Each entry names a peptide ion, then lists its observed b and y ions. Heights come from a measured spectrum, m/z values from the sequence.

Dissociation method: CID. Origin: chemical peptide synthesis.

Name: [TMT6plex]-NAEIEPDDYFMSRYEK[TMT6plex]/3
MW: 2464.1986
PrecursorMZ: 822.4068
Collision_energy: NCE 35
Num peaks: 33
344.21 7 b1
376.28 14 y1
412.75 1 y4++
415.25 6 b2
456.26 2 y5++
505.32 5 y2
521.78 2 y6++
544.29 21 b3
595.32 3 y7++
657.38 16 b4
668.38 20 y3
676.85 100 y8++
786.42 45 b5
791.87 4 y10++
840.40 28 y11++
883.47 1 b6
899.42 6 b13++
904.92 10 y12++
911.51 2 y5
961.46 12 y13++
980.95 1 b14++
998.50 27 b7
1025.99 10 y14++
1042.56 1 y6
1045.47 13 b15++
1061.50 19 y15++
1113.53 41 b8
1189.62 1 y7
1276.59 4 b9
1352.69 3 y8
1423.66 3 b10
1467.71 2 y9
1679.79 3 y11

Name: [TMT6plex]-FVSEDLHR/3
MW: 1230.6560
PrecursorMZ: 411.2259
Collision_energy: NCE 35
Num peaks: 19
156.59 19 y2++
175.12 26 y1
213.13 84 y3++
270.65 47 y4++
312.18 95 y2
335.17 12 y5++
377.24 29 b1
378.69 25 y6++
425.26 51 y3
428.22 2 y7++
476.31 99 b2
529.28 25 b7++
540.29 100 y4
563.34 54 b3
669.33 23 y5
692.38 33 b4
756.36 9 y6
807.41 74 b5
920.49 11 b6

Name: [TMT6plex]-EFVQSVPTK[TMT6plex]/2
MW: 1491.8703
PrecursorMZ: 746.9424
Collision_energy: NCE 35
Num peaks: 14
359.21 11 b1
376.28 13 y1
477.32 4 y2
506.28 18 b2
574.38 100 y3
605.35 20 b3
673.44 10 y4
760.48 12 y5
820.44 25 b5
888.54 14 y6
919.51 34 b6
987.60 10 y7
1117.61 3 b8
1134.67 8 y8

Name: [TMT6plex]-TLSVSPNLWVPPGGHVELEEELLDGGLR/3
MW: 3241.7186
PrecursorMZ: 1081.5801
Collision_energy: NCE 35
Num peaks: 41
402.25 4 y4
517.27 1 y5
531.33 2 b3
630.40 4 b4
686.85 1 y12++
717.43 7 b5
743.44 2 y7
804.92 1 y14++
833.43 1 y15++
861.94 2 y16++
872.48 2 y8
886.49 2 b15++
910.46 3 y17++
928.53 7 b7
936.02 2 b16++
958.99 100 y18++
1000.54 3 b17++
1001.53 4 y9
1008.52 8 y19++
1041.61 15 b8
1057.09 3 b18++
1101.56 1 y20++
1121.61 2 b19++
1130.57 2 y10
1158.11 1 y21++
1186.13 1 b20++
1215.13 2 y22++
1227.69 9 b9
1243.65 2 y11
1250.65 1 b21++
1263.65 2 y23++
1307.19 1 b22++
1326.76 31 b10
1356.70 1 y25++
1372.70 3 y12
1421.25 2 b24++
1471.76 1 y13
1534.81 2 b27++
1722.87 2 y16
1819.92 2 y17
1916.97 10 y18

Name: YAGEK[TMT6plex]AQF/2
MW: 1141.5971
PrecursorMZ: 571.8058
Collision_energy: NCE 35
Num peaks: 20
166.09 3 y1
235.11 5 b2
292.13 2 b3
294.14 7 y2
361.72 1 y4++
365.18 7 y3
389.72 6 b5++
421.17 6 b4
425.24 10 b6++
426.24 9 y5++
454.76 28 y6++
489.27 100 b7++
490.27 24 y7++
722.44 9 y4
778.43 15 b5
849.47 19 b6
851.48 4 y5
908.50 7 y6
977.53 1 b7
979.54 2 y7

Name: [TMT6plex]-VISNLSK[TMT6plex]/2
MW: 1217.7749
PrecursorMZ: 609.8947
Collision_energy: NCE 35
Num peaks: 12
329.24 61 b1
376.28 26 y1
442.32 40 b2
463.31 46 y2
529.35 22 b3
576.39 25 y3
643.40 26 b4
690.43 28 y4
756.48 26 b5
777.47 84 y5
843.51 13 b6
890.55 100 y6

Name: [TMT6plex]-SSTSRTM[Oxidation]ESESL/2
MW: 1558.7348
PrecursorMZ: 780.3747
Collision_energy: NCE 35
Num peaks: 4
563.27 2 b8++
671.31 4 b10++
714.83 4 b11++
748.42 100 b5

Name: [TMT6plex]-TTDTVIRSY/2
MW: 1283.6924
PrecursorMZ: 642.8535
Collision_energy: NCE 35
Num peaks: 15
269.11 3 y2
331.22 6 b1
425.21 4 y3
432.27 3 b2
508.80 38 b7++
538.30 9 y4
547.29 96 b3
552.32 13 b8++
637.37 2 y5
648.34 6 b4
738.41 100 y6
747.41 29 b5
853.44 6 y7
860.49 20 b6
954.49 13 y8

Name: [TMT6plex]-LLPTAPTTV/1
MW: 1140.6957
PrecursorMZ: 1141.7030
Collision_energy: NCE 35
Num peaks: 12
343.25 11 b1
417.23 8 y4
456.34 49 b2
488.27 3 y5
553.39 6 b3
654.44 27 b4
686.37 35 y7
725.48 100 b5
799.46 23 y8
822.53 2 b6
923.58 12 b7
1024.62 34 b8

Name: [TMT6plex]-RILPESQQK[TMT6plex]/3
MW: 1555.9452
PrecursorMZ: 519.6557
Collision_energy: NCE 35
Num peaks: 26
188.64 3 y1++
193.64 6 b1++
250.18 8 b2++
306.72 10 b3++
316.70 1 y3++
355.25 10 b4++
360.22 1 y4++
376.28 66 y1
386.27 6 b1
419.77 63 b5++
463.29 23 b6++
473.26 24 y6++
499.36 15 b2
504.33 100 y2
527.32 15 b7++
586.35 3 y8++
591.35 33 b8++
612.44 15 b3
632.39 11 y3
709.49 1 b4
719.42 32 y4
838.53 9 b5
848.47 4 y5
925.57 6 b6
945.52 6 y6
1053.63 4 b7